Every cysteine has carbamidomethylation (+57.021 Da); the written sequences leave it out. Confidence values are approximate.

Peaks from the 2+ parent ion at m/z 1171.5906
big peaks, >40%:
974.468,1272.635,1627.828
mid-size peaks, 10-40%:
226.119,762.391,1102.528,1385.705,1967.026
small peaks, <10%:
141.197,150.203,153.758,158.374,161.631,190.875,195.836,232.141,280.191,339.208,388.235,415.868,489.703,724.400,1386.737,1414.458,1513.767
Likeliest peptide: STTSPQLNQLGLQPDSTWGVGR
Confidence: good
Error: +0.2 ppm | Cleavages seen: 9 of 21 | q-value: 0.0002
Ion assignments:
y2: 232.141
y4: 388.235
y7: 762.391
y9: 974.468
y10: 1102.528
y12: 1272.635
y13: 1385.705
y14: 1513.767
y15: 1627.828
int PQ: 226.119

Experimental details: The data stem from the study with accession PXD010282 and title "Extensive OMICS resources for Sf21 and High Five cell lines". Organisms in this study: Spodoptera frugiperda and Trichoplusia ni. Sample conditions: strain: High Five; material: cells; extract: tryptic peptides, high pH reversed-phase prefractionated; method: MaxQuant Andromeda peak list, HCD FTMS. Cleaved with trypsin. Fragment peaks have been charge-reduced to 1+ wherever their charge could be determined.